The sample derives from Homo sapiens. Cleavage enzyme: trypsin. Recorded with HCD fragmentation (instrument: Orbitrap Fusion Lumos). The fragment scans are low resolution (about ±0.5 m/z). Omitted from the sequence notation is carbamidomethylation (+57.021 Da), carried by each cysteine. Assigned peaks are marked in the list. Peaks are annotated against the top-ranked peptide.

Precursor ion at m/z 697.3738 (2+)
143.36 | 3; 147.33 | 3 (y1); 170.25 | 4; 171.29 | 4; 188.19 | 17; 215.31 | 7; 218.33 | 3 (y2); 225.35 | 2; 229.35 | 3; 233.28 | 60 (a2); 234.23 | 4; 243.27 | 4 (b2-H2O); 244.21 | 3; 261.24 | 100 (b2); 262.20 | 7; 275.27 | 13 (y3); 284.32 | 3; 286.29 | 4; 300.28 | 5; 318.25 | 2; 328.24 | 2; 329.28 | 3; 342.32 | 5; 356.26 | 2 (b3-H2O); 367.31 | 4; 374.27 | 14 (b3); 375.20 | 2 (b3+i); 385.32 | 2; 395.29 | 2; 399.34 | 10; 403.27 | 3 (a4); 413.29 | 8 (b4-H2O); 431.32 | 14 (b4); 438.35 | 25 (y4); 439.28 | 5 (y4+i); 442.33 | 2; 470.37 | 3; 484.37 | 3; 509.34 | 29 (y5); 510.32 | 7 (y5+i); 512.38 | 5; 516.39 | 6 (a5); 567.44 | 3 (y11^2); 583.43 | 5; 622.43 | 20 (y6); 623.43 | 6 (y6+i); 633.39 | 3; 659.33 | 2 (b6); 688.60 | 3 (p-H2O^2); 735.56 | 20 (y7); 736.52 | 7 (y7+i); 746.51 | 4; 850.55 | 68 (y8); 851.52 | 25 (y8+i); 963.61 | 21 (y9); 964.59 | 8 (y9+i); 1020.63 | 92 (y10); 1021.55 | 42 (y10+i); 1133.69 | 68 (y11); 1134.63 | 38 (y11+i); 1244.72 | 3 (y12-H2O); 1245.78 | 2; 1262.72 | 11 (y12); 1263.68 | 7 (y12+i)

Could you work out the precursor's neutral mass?
Computed: 1392.733 Da. Method: (m/z − 1.00728) × 2.

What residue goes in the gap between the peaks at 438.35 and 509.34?
Between the peaks lies a gap of 70.99, matching alanine (A), for which the residue mass is 71.04.

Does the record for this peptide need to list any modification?
No reportable modification.

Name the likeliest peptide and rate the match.
#1 MELGIDLLAYGAK, 99%

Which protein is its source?
Myozenin-1 (MYOZ1, Q9NP98), residues 200 to 212.